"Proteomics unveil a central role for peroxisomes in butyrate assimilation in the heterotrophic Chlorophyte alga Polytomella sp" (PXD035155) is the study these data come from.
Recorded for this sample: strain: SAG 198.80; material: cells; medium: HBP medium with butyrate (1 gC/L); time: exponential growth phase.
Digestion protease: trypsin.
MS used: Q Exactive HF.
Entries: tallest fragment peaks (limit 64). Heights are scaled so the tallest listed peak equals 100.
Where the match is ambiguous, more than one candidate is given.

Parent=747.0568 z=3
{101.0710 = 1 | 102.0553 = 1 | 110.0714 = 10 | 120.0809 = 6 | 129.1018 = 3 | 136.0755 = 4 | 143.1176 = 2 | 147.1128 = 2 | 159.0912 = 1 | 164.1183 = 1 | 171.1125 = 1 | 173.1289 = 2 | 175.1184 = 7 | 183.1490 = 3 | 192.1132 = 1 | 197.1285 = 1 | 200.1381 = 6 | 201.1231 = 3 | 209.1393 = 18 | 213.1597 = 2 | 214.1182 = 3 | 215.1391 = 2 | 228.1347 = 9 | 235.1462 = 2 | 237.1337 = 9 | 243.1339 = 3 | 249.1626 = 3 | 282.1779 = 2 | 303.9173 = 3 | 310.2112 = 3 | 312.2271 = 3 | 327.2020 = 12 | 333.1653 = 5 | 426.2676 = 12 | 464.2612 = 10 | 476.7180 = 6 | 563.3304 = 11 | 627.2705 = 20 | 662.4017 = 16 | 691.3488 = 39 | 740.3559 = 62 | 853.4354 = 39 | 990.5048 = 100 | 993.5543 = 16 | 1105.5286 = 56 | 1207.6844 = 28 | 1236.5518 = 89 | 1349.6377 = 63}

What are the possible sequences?
HVNIVVVELMDHLLSSYDR
P(correct): 99%
Lower-ranked matches: n/a

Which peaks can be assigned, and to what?
102.0553 -> immonium E, 110.0714 -> immonium H, 136.0755 -> immonium Y, 173.1289 -> int(LS-CO), 175.1184 -> y1, 200.1381 -> int(NI-CO), 201.1231 -> int(LS), 209.1393 -> a2, 213.1597 -> int(IV), 214.1182 -> int(VN), 215.1391 -> int(EL-CO), 228.1347 -> int(NI), 237.1337 -> b2, 243.1339 -> int(EL), 312.2271 -> int(IVV), 327.2020 -> int(VNI), 333.1653 -> b3-H2O, 426.2676 -> int(VNIV), 464.2612 -> b4, 563.3304 -> b5, 627.2705 -> y5, 662.4017 -> b6, 740.3559 -> y6, 853.4354 -> y7, 990.5048 -> y8, 1105.5286 -> y9, 1236.5518 -> y10, 1349.6377 -> y11